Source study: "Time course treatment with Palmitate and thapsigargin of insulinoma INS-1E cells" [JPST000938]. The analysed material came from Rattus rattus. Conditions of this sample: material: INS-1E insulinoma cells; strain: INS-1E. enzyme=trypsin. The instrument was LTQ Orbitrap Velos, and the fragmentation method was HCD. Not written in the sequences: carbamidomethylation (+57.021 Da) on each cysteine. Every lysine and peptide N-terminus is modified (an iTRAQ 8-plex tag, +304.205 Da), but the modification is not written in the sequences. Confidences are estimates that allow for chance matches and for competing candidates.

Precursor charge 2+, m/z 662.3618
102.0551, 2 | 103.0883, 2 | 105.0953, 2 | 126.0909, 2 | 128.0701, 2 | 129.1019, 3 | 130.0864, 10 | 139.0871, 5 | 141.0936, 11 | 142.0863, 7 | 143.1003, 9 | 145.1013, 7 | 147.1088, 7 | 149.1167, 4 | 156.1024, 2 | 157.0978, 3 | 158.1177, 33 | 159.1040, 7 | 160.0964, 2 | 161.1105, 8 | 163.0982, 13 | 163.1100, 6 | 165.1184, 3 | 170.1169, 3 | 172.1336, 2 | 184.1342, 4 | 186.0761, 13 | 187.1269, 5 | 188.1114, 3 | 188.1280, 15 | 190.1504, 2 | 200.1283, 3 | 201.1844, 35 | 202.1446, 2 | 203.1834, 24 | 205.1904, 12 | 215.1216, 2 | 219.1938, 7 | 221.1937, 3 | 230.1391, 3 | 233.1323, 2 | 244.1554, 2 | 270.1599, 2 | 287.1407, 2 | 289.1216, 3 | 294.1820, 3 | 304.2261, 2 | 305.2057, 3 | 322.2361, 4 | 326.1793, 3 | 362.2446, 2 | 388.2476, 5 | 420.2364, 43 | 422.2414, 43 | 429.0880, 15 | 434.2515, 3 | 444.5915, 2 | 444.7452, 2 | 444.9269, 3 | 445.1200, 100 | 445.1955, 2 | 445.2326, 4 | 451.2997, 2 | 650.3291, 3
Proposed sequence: no confident match